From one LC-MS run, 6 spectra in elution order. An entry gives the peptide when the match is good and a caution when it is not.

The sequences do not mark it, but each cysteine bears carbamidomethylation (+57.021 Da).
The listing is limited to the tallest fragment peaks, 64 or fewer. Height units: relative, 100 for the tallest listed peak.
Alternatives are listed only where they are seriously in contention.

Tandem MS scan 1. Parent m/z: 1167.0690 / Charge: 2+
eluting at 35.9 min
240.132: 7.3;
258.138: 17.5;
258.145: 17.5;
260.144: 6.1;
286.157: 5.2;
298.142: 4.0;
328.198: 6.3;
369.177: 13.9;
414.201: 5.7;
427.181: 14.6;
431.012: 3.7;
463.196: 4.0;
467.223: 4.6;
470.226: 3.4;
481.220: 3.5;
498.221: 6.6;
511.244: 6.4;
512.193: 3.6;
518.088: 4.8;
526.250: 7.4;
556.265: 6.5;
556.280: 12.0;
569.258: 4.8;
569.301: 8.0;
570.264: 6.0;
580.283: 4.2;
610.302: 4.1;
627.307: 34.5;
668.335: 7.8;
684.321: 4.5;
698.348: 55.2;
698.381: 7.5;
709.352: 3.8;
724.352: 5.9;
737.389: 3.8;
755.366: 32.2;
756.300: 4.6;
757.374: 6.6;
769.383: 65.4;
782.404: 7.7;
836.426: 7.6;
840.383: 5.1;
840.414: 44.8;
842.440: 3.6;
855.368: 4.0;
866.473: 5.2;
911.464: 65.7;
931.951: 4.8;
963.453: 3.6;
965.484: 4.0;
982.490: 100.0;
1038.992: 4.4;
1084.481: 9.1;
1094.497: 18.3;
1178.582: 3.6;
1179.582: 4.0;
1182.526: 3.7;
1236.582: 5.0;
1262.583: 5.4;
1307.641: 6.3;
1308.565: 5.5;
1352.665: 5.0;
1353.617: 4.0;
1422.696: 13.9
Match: AAAAEAAAAAAAAPAVEEAPAEEAPAA (confidence 0.90)
Modifications: none; Precursor error: +2.2 ppm; Neutral mass: 2332.123 Da
Explained peaks:
258.145  y3
755.366  y8
1084.481  y11
1422.696  y15
414.201  b5
556.280  b7
627.307  b8
698.348  b9
769.383  b10
840.414  b11
911.464  b12
982.490  b13
569.258  y6-H2O
1236.582  y13-H2O
467.223  b6-H2O
298.142  int. EAP
369.177  int. EAPA
427.181  int. EEAP
498.221  int. PAEEA
526.250  int. PAVEE

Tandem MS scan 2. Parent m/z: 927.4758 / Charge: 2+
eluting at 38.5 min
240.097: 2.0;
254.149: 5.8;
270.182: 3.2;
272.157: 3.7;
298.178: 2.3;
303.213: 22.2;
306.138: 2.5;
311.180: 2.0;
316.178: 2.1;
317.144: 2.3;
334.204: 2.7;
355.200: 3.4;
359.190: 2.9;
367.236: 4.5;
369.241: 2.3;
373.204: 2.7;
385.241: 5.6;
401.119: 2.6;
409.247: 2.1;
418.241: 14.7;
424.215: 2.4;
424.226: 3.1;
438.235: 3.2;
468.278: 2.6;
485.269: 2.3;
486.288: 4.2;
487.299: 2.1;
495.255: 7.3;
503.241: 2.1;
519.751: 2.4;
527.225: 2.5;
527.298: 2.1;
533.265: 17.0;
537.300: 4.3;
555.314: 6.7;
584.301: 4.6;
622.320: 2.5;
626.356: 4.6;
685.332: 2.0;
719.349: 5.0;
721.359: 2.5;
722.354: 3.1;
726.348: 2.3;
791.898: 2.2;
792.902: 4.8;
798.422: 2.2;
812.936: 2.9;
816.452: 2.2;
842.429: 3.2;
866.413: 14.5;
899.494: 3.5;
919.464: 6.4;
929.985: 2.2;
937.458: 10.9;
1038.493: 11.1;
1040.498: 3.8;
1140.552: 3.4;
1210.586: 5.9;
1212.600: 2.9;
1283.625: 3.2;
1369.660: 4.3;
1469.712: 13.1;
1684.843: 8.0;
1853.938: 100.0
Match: GITITSAATTAFWN(deam)DKR (confidence 0.99)
Modifications: deamidation on N14; Precursor error: +2.8 ppm; Neutral mass: 1852.937 Da
Explained peaks:
303.213  y2
418.241  y3
533.265  y4
719.349  y5
866.413  y6
937.458  y7
1038.493  y8
519.751  y8^2
1210.586  y10
1469.712  y13
791.898  y14^2
842.429  y15^2
272.157  b3
385.241  b4
486.288  b5
816.452  b9
726.348  y13-H2O^2
254.149  b3-H2O
367.236  b4-H2O
468.278  b5-H2O
555.314  b6-H2O
626.356  b7-H2O
798.422  b9-H2O
899.494  b10-H2O
1853.938  precursor

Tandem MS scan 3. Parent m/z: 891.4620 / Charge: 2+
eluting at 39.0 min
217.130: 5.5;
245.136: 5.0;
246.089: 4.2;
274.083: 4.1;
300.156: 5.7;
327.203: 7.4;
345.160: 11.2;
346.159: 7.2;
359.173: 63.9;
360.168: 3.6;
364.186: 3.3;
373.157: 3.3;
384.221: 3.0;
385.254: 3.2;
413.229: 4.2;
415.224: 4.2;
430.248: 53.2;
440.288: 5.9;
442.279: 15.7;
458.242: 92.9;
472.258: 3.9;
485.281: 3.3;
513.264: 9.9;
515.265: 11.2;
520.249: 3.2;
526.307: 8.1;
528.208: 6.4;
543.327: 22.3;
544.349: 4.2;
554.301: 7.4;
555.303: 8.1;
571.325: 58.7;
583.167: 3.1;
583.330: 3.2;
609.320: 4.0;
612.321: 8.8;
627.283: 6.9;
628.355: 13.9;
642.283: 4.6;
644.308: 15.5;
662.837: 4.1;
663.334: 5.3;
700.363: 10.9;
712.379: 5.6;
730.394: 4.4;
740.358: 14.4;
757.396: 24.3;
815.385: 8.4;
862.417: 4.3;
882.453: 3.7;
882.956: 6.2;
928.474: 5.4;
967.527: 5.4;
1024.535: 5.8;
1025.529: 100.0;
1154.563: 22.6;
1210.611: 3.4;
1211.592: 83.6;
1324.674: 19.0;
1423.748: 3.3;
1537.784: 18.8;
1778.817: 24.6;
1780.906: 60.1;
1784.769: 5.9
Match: IMNVIGEPIDEQ(deam)GPIR (confidence 0.98)
Modifications: deamidation on Q12; Precursor error: +3.7 ppm; Neutral mass: 1780.909 Da
Explained peaks:
385.254  y3
442.279  y4
700.363  y6
815.385  y7
928.474  y8
1025.529  y9
513.264  y9^2
1154.563  y10
1324.674  y12
662.837  y12^2
1423.748  y13
712.379  y13^2
1537.784  y14
245.136  b2
359.173  b3
458.242  b4
571.325  b5
628.355  b6
757.396  b7
967.527  b9
1211.592  b11
554.301  b5-NH3
740.358  b7-NH3
430.248  a4
882.453  precursor-H2O^2
882.956  precursor-NH3^2
246.089  int. MN
300.156  int. IGE
327.203  int. NVI
345.160  int. MNV
384.221  int. NVIG
663.334  y12^2 M+1

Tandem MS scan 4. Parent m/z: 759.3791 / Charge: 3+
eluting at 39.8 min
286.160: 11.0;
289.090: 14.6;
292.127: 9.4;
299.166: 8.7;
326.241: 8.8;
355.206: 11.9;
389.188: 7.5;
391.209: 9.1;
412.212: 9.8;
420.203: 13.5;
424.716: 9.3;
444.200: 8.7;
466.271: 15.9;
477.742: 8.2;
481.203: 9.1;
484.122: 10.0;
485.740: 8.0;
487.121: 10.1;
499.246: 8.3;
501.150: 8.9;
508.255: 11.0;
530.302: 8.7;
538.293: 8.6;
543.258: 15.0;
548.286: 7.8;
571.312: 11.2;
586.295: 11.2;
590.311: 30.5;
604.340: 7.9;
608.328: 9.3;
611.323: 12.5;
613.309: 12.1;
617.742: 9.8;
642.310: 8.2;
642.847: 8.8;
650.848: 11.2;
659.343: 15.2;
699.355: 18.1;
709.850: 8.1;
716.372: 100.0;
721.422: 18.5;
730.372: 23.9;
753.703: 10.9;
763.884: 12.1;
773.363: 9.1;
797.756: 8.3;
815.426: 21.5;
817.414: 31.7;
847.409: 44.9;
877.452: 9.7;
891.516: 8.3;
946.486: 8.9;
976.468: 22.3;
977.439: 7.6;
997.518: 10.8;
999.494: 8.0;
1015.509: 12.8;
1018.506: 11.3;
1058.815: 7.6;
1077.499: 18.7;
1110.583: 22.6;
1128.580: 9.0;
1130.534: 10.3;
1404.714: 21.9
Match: IPSAVGYQ(deam)PTLATEMGNLQER (confidence 0.80); or another sequence or form (confidence 0.20)
Neutral mass: 2275.115 Da
Explained peaks:
659.343  y5
716.372  y6
847.409  y7
976.468  y8
1077.499  y9
730.372  y13^2
817.414  b8
1015.509  b10
1128.580  b11
642.310  y5-NH3
699.355  y6-NH3
1130.534  y10-H2O
997.518  b10-H2O
1110.583  b11-H2O
753.703  precursor-NH3^3

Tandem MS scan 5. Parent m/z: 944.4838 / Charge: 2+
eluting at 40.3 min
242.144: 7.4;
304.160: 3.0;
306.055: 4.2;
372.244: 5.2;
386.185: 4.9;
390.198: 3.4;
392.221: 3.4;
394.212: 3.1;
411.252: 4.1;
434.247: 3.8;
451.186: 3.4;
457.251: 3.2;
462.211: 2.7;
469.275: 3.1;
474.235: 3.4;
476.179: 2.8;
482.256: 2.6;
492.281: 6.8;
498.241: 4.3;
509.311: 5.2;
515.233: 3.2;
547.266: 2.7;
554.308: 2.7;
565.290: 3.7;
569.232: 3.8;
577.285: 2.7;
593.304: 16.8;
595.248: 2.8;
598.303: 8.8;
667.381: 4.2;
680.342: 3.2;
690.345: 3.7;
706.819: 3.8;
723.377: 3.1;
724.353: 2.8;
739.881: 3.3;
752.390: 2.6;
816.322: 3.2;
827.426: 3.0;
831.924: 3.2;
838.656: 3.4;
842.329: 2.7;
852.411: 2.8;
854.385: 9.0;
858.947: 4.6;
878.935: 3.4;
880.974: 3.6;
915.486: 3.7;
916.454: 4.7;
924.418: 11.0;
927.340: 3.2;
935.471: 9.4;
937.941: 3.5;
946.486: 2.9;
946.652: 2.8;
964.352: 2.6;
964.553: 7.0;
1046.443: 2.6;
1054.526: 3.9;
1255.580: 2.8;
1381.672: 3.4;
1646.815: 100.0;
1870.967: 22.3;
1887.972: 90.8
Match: not identified
Neutral mass: 1886.953 Da

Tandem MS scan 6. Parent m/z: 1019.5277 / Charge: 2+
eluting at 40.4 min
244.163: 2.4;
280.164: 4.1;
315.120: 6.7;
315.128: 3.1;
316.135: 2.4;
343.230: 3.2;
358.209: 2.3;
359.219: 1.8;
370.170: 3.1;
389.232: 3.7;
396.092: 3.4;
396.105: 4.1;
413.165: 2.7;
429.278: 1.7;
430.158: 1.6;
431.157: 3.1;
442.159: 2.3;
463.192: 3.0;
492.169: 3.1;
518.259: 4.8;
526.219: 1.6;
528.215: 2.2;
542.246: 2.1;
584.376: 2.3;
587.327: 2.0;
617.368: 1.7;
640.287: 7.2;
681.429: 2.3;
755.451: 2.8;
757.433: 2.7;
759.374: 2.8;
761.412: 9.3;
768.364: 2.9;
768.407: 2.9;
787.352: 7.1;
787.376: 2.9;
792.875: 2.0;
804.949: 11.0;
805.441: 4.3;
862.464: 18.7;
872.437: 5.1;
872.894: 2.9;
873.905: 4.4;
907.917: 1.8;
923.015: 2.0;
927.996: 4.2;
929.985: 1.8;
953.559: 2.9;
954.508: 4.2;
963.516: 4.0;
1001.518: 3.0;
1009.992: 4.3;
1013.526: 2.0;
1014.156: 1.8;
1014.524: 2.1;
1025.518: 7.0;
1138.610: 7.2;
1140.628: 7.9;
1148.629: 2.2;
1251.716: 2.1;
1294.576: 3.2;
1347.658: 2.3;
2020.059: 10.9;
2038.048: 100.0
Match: NAEDPLFILYTSGSTGKPK (confidence 0.99)
Modifications: none; Precursor error: -0.5 ppm; Neutral mass: 2037.041 Da
Explained peaks:
244.163  y2
429.278  y4
617.368  y6
761.412  y8
862.464  y9
1025.518  y10
1138.610  y11
1251.716  y12
804.949  y15^2
315.128  b3
430.158  b4
640.287  b6
787.352  b7
1013.526  b9
1347.658  b12-NH3
2038.048  precursor
358.209  int. PLF
413.165  int. AEDP
584.376  int. PLFIL
1014.524  b9 M+1

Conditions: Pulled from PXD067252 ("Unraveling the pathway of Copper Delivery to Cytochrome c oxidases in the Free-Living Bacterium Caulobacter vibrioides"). The sample is from Caulobacter vibrioides NA1000. Sample conditions: strain: NA1000; material: whole cells. Protein cleavage by trypsin. Mass spectrometer: timsTOF Pro.